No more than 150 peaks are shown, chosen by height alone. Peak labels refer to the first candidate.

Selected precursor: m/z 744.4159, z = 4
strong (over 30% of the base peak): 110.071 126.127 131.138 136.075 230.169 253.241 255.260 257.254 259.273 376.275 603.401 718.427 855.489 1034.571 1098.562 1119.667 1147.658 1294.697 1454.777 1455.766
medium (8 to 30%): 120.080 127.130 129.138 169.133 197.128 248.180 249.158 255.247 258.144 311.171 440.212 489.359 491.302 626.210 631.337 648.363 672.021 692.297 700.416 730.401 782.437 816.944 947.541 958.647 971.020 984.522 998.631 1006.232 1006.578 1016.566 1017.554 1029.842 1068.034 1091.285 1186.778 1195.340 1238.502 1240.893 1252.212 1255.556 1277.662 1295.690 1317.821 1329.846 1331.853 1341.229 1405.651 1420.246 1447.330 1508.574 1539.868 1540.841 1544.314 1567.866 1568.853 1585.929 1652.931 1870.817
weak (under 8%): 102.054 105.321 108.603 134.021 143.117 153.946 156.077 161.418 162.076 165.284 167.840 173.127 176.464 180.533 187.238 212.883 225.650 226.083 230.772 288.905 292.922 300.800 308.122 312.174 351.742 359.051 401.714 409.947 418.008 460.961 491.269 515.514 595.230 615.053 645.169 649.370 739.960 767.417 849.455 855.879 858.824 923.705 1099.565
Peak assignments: {"376.275": "y1 +K[TMT6plex]", "489.359": "y2 +I", "603.401": "y3 +N", "718.427": "y4 +D", "855.489": "y5 +H", "984.522": "y6 +E", "1098.562": "y7 +N", "1294.697": "y9 +PV", "971.020": "y15^2", "648.363": "b3 +[TMT6plex]-RFD", "947.541": "b6 +VLS", "1034.571": "b7 +S", "1147.658": "b8 +L", "1454.777": "b11 +YSG", "1567.866": "b12 +L", "700.416": "y4-H2O", "1277.662": "y9-NH3", "631.337": "b3-NH3", "730.401": "b4-NH3", "1016.566": "b7-H2O", "1017.554": "b7-NH3", "1006.578": "a7", "1119.667": "a8", "1539.868": "a12", "169.133": "PV-CO internal", "197.128": "PV internal", "258.144": "SGL internal", "308.122": "YSG internal", "311.171": "PVN internal", "440.212": "PVNE internal", "692.297": "PVNEHD internal", "102.054": "imm. E", "110.071": "imm. H", "120.080": "imm. F", "136.075": "imm. Y", "230.169": "intact tag", "126.127": "reporter", "127.130": "reporter", "129.138": "reporter", "131.138": "reporter", "312.174": "PVN internal isotope", "649.370": "b3 isotope", "1099.565": "y7 isotope", "1295.690": "y9 isotope"}
Putative peptide: [TMT6plex]-RFDVLSSLYSGLLPVNEHDNIK[TMT6plex] (confident, 99%)
PTMs: a TMT 6/10/11-plex tag on the N-terminus and a TMT 6/10/11-plex tag on K22 | Elemental formula: C129[13C]8H218N32[15N]2O39 | Calculated monoisotopic mass: 2973.6330 Da | Bond coverage: 14 of 21 | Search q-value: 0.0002 | Residues whose order the peaks leave open: R1-D3, V4-S6, Y9-G11, P14-V15

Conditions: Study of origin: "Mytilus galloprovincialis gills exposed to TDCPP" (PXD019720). Material from Mytilus galloprovincialis was analysed. Sample conditions: run type: fraction series; material: gills; mixed conditions: control, solvent control (acetone) and TDCPP 10 µg/L at 7 and 28 days; extract: high pH reversed-phase peptide fraction; fraction: fraction 7. For digestion, trypsin was used. Which instrument? LTQ Orbitrap Elite.